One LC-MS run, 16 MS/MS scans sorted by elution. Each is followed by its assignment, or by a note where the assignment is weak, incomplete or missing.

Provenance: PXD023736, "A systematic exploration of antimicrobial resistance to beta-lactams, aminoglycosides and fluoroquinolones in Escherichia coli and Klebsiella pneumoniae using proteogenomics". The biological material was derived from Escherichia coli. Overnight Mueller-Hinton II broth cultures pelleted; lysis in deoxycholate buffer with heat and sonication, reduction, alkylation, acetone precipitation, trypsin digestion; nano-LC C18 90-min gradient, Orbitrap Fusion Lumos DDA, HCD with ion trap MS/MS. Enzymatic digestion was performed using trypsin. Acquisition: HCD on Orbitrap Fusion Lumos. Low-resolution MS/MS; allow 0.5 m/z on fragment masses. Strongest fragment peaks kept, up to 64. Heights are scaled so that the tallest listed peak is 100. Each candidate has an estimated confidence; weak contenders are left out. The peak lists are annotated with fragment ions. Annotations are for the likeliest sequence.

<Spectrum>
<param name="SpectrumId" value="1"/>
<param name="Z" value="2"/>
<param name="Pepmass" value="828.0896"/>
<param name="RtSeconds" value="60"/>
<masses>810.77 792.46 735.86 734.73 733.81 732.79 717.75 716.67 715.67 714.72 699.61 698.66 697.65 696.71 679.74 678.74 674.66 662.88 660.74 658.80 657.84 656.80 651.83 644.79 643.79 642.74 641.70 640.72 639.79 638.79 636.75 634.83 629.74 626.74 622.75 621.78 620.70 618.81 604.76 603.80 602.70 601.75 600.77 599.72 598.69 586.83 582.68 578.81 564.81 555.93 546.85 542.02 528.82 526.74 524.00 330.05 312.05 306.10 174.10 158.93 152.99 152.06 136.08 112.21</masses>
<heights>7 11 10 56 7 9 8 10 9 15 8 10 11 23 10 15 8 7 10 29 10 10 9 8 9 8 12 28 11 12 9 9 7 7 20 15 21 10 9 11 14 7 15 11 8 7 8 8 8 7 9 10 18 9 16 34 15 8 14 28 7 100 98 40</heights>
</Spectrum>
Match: unassigned

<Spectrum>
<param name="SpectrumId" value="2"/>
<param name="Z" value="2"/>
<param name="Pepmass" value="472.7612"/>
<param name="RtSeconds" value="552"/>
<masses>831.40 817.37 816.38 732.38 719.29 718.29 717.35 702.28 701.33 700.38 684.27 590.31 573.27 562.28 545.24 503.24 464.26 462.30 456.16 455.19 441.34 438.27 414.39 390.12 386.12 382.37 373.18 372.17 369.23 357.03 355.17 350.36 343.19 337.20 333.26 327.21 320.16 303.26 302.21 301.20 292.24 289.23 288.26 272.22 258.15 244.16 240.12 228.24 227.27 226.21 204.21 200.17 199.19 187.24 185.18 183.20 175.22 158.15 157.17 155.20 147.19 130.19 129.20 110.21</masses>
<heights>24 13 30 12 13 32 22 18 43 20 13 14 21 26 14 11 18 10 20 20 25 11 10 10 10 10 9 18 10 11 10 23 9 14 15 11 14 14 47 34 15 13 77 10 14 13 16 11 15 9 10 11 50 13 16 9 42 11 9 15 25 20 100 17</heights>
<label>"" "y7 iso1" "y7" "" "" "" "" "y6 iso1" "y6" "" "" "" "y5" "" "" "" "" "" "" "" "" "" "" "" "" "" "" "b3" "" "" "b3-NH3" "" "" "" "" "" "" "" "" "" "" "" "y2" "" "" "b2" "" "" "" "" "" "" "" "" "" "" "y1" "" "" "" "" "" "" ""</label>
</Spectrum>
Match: KDQGIDLR (confidence 85%); alternatively something unlisted (confidence 15%)
Modifications: none | Calculated monoisotopic mass: 943.5087 Da | Source protein: Chaperone protein DnaK (dnaK, P0A6Z0) | Location: 246-253

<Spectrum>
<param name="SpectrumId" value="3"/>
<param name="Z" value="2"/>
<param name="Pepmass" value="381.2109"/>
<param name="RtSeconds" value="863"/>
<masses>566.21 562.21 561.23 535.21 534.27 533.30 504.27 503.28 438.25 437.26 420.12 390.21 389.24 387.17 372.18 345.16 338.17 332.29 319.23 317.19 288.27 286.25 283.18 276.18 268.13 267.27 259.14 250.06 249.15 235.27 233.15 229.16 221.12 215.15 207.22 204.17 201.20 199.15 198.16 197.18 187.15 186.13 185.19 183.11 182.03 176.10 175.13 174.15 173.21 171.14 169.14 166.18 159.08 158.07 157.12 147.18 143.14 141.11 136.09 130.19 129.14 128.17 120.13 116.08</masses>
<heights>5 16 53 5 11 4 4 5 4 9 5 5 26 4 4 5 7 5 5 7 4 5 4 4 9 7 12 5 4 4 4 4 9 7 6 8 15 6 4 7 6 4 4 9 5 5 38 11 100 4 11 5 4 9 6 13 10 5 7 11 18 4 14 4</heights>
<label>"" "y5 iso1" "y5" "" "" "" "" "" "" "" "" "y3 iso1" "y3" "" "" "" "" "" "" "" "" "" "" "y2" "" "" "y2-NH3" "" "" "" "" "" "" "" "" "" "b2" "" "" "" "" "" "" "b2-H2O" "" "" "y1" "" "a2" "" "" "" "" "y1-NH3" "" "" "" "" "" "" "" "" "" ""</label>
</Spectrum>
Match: SLGDITR (confidence 95%)
Modifications: none | Calculated monoisotopic mass: 760.4079 Da | Source protein: Aconitate hydratase A (acnA, P25516) | Location: 31-37

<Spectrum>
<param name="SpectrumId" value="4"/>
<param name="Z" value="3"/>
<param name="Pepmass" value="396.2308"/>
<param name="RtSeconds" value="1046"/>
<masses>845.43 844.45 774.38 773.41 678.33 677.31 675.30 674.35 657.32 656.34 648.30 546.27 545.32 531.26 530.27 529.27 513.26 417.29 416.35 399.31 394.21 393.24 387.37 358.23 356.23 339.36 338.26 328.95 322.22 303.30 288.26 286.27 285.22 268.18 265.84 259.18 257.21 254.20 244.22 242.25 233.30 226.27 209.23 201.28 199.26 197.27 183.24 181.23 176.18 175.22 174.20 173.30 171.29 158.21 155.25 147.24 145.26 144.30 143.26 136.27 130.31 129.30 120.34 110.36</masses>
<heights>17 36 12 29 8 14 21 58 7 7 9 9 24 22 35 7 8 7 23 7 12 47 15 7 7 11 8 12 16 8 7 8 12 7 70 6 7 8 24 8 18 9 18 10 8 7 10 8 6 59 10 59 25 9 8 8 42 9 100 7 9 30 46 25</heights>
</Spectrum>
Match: not identified

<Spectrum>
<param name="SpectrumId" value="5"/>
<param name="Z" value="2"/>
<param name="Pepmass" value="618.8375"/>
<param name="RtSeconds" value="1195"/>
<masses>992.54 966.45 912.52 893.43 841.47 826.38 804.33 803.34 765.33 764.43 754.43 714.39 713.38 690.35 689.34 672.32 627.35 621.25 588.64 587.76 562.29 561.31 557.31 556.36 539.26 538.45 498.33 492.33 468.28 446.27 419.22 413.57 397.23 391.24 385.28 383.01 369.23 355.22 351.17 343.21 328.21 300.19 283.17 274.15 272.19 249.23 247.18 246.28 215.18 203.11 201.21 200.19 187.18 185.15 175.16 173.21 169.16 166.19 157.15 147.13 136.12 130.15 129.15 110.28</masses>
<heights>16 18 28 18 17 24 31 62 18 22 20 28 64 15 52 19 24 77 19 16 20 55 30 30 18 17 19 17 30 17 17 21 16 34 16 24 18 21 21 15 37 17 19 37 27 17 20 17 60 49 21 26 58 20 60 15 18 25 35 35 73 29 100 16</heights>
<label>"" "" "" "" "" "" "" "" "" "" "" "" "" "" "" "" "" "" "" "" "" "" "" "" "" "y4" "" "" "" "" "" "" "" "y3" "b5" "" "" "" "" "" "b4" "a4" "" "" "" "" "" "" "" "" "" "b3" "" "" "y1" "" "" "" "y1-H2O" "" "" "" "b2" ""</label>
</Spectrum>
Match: AGAKGSKVFSER (confidence 85%); alternatively something unlisted (confidence 15%)
Modifications: none | Calculated monoisotopic mass: 1235.6622 Da | Source protein: Nitrate/nitrite response regulator protein NarP (narP, P31802) | Location: 122-133

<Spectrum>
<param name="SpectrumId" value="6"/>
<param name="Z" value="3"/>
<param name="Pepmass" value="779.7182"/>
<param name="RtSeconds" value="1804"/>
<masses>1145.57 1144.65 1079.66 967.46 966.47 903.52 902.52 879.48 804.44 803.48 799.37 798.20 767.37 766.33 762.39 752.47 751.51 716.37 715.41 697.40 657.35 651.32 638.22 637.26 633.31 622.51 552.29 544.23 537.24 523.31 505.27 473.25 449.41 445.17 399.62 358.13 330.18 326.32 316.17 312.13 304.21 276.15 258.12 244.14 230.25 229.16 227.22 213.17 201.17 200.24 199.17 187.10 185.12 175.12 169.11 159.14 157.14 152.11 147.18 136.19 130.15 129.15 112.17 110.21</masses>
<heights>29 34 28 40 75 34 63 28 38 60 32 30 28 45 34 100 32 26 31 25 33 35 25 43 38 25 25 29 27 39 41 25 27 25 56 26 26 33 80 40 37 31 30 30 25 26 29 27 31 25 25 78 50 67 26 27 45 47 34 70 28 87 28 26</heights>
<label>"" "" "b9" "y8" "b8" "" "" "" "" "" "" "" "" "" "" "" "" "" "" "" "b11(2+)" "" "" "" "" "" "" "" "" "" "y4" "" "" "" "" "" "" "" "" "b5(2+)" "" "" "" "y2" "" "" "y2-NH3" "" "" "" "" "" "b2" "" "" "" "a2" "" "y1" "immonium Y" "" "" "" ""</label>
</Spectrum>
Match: IAKM(ox)YVDEIFSGLDYANFPK (confidence 90%)
Modifications: oxidation on M4 | Calculated monoisotopic mass: 2336.1399 Da | Source protein: GTP cyclohydrolase 1 (folE, P0A6T7) | Location: 67-86

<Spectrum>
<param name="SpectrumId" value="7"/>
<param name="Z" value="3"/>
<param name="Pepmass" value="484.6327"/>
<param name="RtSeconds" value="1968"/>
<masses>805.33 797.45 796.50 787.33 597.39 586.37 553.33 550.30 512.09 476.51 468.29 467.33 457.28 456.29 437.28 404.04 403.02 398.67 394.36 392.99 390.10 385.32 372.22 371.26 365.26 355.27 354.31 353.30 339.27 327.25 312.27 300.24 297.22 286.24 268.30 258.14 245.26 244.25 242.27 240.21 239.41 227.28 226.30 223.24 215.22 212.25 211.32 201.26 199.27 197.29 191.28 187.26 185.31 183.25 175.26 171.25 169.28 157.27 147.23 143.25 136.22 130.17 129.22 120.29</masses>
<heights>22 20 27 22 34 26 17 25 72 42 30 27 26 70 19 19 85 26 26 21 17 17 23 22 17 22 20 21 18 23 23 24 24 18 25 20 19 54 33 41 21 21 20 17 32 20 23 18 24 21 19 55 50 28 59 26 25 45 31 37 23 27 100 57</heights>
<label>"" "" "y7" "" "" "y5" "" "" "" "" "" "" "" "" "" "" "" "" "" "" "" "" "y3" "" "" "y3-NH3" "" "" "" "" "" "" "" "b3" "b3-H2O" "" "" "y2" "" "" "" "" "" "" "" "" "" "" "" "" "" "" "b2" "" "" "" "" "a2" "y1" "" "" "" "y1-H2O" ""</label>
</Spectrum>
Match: IATLAGEPLTLKPK (confidence 95%)
Modifications: none | Calculated monoisotopic mass: 1450.8759 Da | Source protein: Transcriptional regulatory protein QseB (qseB, Q8XBS3) | Location: 140-153

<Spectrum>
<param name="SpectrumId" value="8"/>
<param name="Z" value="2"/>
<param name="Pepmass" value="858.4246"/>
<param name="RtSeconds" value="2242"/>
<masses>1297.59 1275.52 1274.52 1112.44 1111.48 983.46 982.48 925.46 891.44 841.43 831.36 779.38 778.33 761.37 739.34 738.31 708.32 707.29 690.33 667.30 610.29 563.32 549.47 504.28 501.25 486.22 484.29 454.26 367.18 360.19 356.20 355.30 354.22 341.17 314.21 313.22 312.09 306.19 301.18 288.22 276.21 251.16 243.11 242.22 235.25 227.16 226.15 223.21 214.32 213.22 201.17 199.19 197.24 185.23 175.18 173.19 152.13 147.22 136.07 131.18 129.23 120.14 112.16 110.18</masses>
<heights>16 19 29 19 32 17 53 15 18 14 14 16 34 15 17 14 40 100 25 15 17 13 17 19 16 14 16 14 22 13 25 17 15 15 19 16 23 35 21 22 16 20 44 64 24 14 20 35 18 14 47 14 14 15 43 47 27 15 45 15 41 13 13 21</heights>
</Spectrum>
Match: no confident match

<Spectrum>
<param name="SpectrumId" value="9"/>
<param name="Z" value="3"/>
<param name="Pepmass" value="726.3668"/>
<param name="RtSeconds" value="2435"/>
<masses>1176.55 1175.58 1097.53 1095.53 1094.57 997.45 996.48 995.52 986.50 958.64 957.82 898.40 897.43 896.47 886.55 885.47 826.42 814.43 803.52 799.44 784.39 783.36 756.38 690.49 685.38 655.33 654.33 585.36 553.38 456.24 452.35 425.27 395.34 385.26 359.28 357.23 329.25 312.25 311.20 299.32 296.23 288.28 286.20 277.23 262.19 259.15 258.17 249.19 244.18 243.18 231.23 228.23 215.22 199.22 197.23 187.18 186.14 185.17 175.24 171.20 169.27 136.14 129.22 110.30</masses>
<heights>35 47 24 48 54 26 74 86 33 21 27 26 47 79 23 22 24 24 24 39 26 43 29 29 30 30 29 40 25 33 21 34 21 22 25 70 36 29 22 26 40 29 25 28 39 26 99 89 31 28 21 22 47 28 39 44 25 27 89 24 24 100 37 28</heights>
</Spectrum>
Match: none found

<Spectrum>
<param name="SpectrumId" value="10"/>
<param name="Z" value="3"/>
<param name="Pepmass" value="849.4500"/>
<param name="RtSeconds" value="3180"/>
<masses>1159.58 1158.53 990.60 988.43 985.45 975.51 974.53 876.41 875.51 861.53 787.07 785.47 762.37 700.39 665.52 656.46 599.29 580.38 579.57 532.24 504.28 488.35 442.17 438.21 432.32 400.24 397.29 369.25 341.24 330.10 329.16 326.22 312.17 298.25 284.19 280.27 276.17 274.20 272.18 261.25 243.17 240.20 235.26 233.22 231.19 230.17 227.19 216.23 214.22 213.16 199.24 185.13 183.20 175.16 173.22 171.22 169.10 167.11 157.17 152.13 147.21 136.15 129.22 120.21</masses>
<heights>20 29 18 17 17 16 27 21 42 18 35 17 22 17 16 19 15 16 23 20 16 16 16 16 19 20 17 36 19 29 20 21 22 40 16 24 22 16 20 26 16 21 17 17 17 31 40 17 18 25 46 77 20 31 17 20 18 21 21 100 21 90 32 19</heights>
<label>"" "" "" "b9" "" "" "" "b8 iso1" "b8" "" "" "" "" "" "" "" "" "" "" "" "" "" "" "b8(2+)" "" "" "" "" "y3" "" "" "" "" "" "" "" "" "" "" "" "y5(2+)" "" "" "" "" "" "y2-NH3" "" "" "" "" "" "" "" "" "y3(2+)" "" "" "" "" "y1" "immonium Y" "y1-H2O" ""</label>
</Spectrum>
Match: NVRMMVSGIVSYTRWPALSGPPK (confidence 30%); alternatively something unlisted (confidence 70%)

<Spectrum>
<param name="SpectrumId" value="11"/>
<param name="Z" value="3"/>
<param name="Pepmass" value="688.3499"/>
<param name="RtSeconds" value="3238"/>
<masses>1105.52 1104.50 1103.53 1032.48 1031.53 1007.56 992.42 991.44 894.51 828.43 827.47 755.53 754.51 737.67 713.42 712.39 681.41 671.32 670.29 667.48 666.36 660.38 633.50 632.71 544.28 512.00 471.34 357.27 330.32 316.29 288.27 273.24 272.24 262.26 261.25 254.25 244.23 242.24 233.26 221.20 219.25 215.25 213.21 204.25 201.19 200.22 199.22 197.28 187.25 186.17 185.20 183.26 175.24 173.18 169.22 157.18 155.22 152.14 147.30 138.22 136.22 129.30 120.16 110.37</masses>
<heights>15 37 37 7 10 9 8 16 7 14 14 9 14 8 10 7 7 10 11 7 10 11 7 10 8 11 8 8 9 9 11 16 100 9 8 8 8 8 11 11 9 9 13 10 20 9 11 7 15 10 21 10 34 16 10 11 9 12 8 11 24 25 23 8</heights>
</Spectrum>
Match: none found

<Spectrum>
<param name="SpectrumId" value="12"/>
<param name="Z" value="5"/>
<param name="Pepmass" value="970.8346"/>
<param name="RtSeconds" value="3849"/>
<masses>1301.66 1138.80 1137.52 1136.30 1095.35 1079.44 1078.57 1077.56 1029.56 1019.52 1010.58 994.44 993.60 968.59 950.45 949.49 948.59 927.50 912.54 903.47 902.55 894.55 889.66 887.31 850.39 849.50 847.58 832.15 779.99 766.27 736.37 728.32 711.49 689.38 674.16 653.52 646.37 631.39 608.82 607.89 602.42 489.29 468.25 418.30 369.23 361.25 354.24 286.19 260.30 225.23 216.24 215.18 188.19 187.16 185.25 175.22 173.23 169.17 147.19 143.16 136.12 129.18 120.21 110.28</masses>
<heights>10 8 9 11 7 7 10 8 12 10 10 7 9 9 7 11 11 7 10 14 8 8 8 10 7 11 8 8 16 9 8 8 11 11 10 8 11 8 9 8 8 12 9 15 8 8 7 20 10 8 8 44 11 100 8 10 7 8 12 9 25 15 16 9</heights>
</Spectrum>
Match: unknown

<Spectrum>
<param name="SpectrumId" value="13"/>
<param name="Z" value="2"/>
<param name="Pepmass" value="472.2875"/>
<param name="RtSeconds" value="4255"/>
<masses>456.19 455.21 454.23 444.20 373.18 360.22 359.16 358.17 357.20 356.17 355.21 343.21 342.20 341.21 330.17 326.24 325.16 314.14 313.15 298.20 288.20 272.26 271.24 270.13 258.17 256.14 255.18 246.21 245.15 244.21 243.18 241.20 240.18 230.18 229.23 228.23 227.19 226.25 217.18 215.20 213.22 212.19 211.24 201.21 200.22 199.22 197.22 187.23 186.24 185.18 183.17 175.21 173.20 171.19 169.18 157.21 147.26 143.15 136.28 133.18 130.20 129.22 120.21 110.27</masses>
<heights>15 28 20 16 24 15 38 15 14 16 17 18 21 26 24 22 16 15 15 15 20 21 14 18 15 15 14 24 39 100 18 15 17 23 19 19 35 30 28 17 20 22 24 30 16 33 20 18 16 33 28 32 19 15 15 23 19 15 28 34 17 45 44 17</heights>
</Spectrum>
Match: unidentified

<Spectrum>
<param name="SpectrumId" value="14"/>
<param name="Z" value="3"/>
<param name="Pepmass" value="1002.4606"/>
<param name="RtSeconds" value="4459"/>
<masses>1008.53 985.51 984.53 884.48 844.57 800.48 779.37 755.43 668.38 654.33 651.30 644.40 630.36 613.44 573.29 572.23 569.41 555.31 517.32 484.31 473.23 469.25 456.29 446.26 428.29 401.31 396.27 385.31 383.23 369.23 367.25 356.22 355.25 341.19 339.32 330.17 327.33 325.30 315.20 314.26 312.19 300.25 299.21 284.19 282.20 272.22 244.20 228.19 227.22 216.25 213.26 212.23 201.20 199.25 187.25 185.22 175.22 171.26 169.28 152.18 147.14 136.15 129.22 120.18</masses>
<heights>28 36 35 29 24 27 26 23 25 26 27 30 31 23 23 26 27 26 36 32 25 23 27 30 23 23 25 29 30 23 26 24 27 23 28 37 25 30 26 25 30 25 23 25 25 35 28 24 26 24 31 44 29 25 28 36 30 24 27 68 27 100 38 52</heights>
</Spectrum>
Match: unidentified

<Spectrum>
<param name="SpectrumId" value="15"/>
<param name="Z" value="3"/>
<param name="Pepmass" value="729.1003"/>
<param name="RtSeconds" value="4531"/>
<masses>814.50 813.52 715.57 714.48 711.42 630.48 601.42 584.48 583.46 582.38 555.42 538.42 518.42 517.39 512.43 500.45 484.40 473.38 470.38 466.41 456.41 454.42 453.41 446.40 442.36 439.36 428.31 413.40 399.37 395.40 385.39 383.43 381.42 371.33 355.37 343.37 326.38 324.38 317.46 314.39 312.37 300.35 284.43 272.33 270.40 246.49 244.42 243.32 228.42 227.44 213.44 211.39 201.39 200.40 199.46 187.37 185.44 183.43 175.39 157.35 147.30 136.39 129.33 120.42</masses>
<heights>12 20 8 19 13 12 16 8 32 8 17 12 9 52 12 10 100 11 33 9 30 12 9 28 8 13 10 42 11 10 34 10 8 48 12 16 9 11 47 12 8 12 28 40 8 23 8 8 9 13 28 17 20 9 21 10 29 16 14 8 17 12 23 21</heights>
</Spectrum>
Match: unassigned

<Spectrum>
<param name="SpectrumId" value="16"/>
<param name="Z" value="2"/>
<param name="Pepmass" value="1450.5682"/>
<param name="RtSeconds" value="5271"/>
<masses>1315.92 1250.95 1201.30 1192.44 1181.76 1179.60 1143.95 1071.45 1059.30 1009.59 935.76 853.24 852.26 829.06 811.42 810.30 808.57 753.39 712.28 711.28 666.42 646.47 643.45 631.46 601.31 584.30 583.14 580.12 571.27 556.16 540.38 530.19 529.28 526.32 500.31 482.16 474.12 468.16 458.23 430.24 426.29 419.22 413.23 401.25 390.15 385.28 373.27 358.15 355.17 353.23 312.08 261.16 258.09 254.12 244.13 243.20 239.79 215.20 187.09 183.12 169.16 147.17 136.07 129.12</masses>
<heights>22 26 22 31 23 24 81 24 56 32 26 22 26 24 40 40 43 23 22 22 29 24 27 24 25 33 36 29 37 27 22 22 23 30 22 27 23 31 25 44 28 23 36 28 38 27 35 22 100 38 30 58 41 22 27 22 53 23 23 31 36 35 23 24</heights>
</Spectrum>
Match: no peptide assigned